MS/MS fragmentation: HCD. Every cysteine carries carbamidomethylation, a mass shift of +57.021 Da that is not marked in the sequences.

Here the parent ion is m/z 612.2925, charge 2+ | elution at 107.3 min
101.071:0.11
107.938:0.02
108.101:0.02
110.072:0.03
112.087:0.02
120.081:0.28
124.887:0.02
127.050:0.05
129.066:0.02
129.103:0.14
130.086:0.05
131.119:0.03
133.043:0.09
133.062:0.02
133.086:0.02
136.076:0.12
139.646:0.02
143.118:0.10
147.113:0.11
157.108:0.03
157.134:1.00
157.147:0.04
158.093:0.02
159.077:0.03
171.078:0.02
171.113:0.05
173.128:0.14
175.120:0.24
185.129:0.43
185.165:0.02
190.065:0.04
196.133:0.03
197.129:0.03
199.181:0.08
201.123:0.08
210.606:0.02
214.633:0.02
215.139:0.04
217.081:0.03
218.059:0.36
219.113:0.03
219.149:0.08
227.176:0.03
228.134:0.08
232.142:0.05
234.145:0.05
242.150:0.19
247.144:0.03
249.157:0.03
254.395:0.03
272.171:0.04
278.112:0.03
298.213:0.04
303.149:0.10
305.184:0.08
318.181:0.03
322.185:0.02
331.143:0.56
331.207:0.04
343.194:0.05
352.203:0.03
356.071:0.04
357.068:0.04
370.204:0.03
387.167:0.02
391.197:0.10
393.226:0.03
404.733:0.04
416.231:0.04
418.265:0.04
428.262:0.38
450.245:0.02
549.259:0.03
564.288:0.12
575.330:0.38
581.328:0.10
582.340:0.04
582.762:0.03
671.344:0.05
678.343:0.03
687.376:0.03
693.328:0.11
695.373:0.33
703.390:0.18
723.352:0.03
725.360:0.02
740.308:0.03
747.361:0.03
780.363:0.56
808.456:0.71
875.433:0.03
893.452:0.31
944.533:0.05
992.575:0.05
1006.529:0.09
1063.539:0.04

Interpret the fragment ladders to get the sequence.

The precursor at m/z 612.2925 with charge 2+ has a neutral mass of 1222.570 Da.

y ions, from the C-terminus, starting at water plus a proton (19.018):
y1 175.120: +156.102 = R
y2 322.185: +147.065 = F
y3 393.226: +71.041 = A
y4 450.245: +57.019 = G
y5 564.288: +114.043 = N
y6 693.328: +129.040 = E
y7 780.363: +87.035 = S
y8 893.452: +113.089 = L/I
y9 1006.529: +113.077 = L/I
y10 1063.539: +57.010 = G
The last y ion falls 160.04 short of MH+, which corresponds to C(+57.02)

b ions, from the N-terminus, starting at a proton (1.007):
b2 218.059: +217.052 = possibly C(+57.02) + G (order not shown)
b3 331.143: +113.084 = L/I

Peptide: CGLLSENGAFR | calculated mass: 1222.576 Da. The steps do not tell L from I, so the letters chosen there are not shown by the ladders.

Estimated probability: 99%
Peaks accounted for: 331.143 [b3], 780.363 [y7], 218.059 [b2], 893.452 [y8], 120.081 [imm(F)], 175.120 [y1], 564.288 [y5], 693.328 [y6], 303.149 [a3], 1006.529 [y9], 133.043 [a1], 1063.539 [y10], 190.065 [a2], 875.433 [y8-H2O], 393.226 [y3], 157.108 [y1-H2O], 112.087 [imm(R-NH3)], 450.245 [y4], 158.093 [y1-NH3], 322.185 [y2]